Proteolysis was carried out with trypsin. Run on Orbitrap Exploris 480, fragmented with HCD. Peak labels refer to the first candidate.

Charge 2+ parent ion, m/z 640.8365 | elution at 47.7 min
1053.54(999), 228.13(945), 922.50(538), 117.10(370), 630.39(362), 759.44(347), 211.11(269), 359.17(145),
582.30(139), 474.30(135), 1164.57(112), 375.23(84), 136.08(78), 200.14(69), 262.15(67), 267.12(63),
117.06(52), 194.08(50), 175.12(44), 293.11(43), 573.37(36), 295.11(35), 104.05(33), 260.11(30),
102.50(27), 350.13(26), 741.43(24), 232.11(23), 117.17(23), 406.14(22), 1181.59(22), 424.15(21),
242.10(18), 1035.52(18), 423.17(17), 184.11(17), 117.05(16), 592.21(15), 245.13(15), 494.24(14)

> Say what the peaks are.
175.12 y1; 262.15 y2; 375.23 y3; 474.30 y4; 573.37 y5; 630.39 y6; 759.44 y7; 922.50 y8; 1053.54 y9; 1181.59 y10; 228.13 b2; 359.17 b3; 245.13 y2-NH3; 741.43 y7-H2O; 1035.52 y9-H2O; 1164.57 y10-NH3; 582.30 y10-H2O++; 211.11 b2-NH3; 200.14 a2; 232.11 int(QM-CO); 260.11 int(QM); 267.12 int(MY-CO); 293.11 int(YE); 295.11 int(MY); 350.13 int(YEG); 406.14 int(MYE-H2O); 423.17 int(QMY); 424.15 int(MYE); 104.05 imm(M); 136.08 imm(Y)

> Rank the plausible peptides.
VQMYEGVVISR
Probability correct: 0.99

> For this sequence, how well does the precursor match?
Theory gives m/z 640.8370; the error is then -0.8 ppm.

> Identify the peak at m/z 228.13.
m/z 228.13, ion b2, the first 2 residues (VQ), charge 1+.

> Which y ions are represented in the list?
y1, y2, y3, y4, y5, y6, y7, y8, y9 and y10.